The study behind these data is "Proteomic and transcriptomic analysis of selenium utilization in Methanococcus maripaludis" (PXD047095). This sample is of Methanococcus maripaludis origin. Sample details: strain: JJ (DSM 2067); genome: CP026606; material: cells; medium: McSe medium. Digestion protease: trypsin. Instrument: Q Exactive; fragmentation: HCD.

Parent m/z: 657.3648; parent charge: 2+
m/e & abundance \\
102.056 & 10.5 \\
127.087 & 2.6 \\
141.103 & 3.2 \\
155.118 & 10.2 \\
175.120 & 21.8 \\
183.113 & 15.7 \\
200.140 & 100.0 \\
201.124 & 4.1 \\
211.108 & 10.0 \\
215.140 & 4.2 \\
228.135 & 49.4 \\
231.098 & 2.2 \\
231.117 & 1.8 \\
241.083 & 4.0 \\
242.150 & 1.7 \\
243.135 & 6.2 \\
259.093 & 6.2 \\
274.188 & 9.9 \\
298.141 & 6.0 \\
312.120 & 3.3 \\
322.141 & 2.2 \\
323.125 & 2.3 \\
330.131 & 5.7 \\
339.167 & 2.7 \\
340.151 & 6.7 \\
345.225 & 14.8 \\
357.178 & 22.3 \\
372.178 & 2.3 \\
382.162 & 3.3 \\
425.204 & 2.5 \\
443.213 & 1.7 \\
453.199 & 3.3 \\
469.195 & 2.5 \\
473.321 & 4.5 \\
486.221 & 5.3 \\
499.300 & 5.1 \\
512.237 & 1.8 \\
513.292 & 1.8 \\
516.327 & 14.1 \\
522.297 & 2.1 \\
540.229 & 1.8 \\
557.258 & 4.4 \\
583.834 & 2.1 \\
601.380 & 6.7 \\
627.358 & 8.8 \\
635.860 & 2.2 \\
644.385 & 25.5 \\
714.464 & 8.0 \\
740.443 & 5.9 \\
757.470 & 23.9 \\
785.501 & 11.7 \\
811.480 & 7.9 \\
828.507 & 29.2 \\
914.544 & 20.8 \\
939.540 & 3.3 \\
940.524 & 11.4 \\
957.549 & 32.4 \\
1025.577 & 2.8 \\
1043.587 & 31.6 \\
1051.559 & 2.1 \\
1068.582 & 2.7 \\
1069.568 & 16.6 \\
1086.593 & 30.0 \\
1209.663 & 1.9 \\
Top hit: NLEEALQK(+43.01)AVR
Probability correct: 90%
PTMs: carbamylation on K8
Molecular formula: C55H96N18O19
Theoretical neutral mass: 1312.7099 Da
Error: +3.9 ppm
Matched intensity: 77%
Organism: Methanococcus maripaludis
Neutral mass: 1312.715 Da
Residues the ladder does not order: N1-L2
Peak labels:
102.056	immonium E
175.120	y1
200.140	a2
211.108	b2-NH3
215.140	int(LE-CO)
228.135	b2
231.098	int(EE-CO)
241.083	int(EE-H2O)
242.150	int(LQ)
243.135	int(LE)
259.093	int(EE)
274.188	y2
312.120	int(EEA-H2O)
330.131	int(EEA)
339.167	b3-H2O
340.151	b3-NH3
345.225	y3
357.178	b3
372.178	int(LEE)
443.213	int(LEEA)
469.195	b4-NH3
486.221	b4
499.300	y4-NH3
516.327	y4
540.229	b5-NH3
557.258	b5
627.358	y5-NH3
644.385	y5
740.443	y6-NH3
757.470	y6
811.480	y7-NH3
828.507	y7
939.540	y8-H2O
940.524	y8-NH3
957.549	y8
1068.582	y9-H2O
1069.568	y9-NH3
1086.593	y9